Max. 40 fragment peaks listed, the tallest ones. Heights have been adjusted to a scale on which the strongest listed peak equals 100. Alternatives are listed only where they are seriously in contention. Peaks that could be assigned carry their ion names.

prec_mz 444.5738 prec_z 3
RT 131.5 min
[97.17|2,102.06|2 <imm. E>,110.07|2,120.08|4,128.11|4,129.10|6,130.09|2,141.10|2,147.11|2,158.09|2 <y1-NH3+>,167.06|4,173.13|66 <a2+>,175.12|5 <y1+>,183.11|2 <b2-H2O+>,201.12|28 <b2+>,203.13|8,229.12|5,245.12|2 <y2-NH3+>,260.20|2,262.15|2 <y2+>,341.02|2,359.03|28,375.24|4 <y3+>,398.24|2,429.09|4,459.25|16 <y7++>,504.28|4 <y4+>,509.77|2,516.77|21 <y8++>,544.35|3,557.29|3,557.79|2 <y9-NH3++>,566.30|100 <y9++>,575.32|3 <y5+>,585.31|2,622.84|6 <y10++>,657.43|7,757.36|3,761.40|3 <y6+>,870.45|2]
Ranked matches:
- SLVDRWAELSR (confidence 99%)
Chemical formula: C58H94N18O18 | Precursor error: +0.2 ppm | Cleavages seen: 10 of 10 | Observed mass: 1330.700 Da

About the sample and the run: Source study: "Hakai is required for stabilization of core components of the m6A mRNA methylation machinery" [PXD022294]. Sample organism: Drosophila melanogaster. Digestion: trypsin. Setup: Q Exactive Plus, HCD.